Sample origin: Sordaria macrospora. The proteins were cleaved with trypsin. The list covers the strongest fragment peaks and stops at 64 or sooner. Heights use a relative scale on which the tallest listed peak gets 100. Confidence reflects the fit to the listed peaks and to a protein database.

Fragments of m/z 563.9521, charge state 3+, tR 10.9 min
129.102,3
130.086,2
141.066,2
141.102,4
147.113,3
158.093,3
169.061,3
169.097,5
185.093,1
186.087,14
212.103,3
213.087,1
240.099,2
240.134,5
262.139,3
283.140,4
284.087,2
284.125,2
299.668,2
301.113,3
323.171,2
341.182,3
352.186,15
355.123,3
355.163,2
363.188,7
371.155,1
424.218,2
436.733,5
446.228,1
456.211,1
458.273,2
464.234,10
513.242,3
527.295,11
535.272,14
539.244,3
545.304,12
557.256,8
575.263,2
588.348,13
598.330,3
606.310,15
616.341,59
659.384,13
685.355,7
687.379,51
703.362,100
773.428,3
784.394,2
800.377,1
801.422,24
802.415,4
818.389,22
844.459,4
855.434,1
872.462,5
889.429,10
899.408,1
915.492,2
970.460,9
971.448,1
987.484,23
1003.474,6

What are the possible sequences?
RLSTSAANADPAATTDK (prob. 0.99)

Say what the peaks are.
147.113  y1
262.139  y2
363.188  y3
464.234  y4
535.272  y5
606.310  y6
703.362  y7
352.186  y7²⁺
818.389  y8
889.429  y9
1003.474  y10
458.273  b4
545.304  b5
616.341  b6
687.379  b7
801.422  b8
872.462  b9
436.733  b9²⁺
987.484  b10
129.102  y1-H2O
130.086  y1-NH3
446.228  y4-H2O
685.355  y7-H2O
800.377  y8-H2O
527.295  b5-H2O
598.330  b6-H2O
299.668  b6-H2O²⁺
784.394  b8-NH3
855.434  b9-NH3
970.460  b10-NH3
588.348  a6
659.384  a7
773.428  a8
844.459  a9
141.102  int PA-CO
158.093  int AN-CO
169.097  int PA
185.093  int DP-CO
186.087  int AN
213.087  int DP
240.134  int PAA
284.125  int ADP
301.113  int NAD
341.182  int PAAT
355.163  int ADPA
557.256  int PAATTD